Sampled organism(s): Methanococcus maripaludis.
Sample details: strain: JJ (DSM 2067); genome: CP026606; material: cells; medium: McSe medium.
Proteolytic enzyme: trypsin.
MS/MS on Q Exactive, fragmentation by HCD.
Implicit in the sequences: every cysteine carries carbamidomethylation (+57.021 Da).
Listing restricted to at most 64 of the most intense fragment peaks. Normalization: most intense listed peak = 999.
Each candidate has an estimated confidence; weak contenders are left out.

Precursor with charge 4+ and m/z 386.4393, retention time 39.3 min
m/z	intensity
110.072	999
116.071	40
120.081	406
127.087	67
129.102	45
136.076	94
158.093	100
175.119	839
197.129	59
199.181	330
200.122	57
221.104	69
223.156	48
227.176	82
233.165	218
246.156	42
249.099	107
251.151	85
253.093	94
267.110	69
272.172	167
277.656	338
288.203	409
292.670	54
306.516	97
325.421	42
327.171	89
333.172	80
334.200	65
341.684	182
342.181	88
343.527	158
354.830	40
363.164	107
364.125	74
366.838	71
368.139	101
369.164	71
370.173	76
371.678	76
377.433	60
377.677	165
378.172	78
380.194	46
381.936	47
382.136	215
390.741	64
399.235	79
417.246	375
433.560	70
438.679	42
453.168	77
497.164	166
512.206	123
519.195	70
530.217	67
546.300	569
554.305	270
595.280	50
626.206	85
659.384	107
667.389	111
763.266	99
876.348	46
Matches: {"(+27.99)-SEHDEHLIHEIR": "80%", "S(+27.99)EHDEHLIHEIR": "5%"}
Measured neutral mass: 1541.728 Da
Ion assignments (first sequence): 110.072 is H immonium, 158.093 is y1-17, 175.119 is y1, 199.181 is int LI-28, 200.122 is y3-18^2, 223.156 is int HL-28, 227.176 is int LI, 249.099 is int EH-18, 251.151 is int HL, 253.093 is int HD, 267.110 is int EH, 277.656 is y4^2, 288.203 is y2, 306.516 is y7^3, 325.421 is y10^4, 334.200 is y5^2, 364.125 is b3-18, 380.194 is int EHL, 381.936 is parent-18^4, 382.136 is b3, 390.741 is y6^2, 399.235 is y3-18, 417.246 is y3, 433.560 is y10^3, 438.679 is b7^2, 497.164 is b4, 519.195 is int HDEH, 554.305 is y4, 626.206 is b5, 667.389 is y5, 763.266 is b6, 876.348 is b7